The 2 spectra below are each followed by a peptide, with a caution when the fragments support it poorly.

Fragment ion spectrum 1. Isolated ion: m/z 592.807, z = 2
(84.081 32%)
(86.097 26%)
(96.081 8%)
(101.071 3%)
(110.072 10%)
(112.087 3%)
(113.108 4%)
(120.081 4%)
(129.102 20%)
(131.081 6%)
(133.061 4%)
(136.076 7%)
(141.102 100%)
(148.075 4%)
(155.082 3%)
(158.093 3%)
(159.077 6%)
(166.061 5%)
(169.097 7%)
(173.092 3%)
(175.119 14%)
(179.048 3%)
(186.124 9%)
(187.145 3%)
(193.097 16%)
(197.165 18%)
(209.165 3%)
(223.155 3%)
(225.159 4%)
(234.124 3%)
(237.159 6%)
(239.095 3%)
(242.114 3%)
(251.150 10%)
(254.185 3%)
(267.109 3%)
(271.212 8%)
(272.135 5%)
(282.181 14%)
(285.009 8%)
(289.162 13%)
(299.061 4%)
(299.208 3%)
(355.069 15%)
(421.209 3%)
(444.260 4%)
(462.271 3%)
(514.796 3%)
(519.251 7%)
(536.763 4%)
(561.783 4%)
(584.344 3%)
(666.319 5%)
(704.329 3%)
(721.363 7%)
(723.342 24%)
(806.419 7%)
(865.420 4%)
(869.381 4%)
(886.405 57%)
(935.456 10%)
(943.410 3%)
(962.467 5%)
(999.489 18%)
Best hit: (cam)-KLYGFTENR
Estimated confidence: 0.70
Next best: K(cam)LYGFTENR 0.20
The peaks do not settle the modification site.
From protein: Large ribosomal subunit protein mL44 (MRPL44, Q9H9J2) | Species: Homo sapiens
Fragment ions (first sequence):
175.12 y1
289.16 y2
519.25 y4
666.32 y5
723.34 y6
886.41 y7
999.49 y8
186.12 b1
299.21 b2
462.27 b3
158.09 y1-NH3
272.14 y2-NH3
869.38 y7-NH3
282.18 b2-NH3
444.26 b3-H2O
271.21 a2
84.08 imm K-NH3
86.10 imm L/I
112.09 imm R-NH3
120.08 imm F
136.08 imm Y

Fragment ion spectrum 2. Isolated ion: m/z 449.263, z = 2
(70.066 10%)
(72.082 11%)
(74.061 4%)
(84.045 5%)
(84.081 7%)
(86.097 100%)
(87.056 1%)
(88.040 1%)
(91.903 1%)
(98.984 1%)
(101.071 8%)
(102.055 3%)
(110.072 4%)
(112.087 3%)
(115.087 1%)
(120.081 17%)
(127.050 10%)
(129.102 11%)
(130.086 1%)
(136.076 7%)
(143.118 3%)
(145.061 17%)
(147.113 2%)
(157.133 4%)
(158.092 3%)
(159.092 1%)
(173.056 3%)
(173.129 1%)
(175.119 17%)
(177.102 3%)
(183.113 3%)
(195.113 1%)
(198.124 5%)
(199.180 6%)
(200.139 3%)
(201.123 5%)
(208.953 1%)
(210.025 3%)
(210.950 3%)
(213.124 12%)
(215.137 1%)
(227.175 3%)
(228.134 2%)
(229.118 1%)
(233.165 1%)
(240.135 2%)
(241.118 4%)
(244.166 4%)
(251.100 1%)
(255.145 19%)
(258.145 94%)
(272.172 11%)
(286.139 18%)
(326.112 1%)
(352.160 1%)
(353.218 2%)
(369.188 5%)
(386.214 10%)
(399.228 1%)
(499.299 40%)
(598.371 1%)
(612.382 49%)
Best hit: (cam)-DLILNPR
Estimated confidence: 0.80
Next best: D(cam)LILNPR 0.10
The peaks do not settle the modification site.
From protein: Splicing factor 3B subunit 3 (SF3B3, Q15393) | Species: Homo sapiens
Fragment ions (first sequence):
175.12 y1
272.17 y2
386.21 y3
499.30 y4
612.38 y5
173.06 b1
286.14 b2
158.09 y1-NH3
255.15 y2-NH3
369.19 y3-NH3
145.06 a1
258.15 a2
199.18 internal-LI-CO
200.14 internal-LN-CO
227.18 internal-LI
228.13 internal-LN
70.07 imm P
86.10 imm L/I
87.06 imm N
88.04 imm D
112.09 imm R-NH3

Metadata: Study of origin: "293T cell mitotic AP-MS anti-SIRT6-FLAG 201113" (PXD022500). This one is from Homo sapiens. Experimental condition: strain: HEK293T; material: cells; treatment: paclitaxel (mitotic arrest); time: mitosis; medium: DMEM with 10% fetal bovine serum; extract: anti-FLAG immunoprecipitation, in-gel digest. Protease: trypsin. Acquisition details: instrument Q Exactive HF, fragmentation HCD.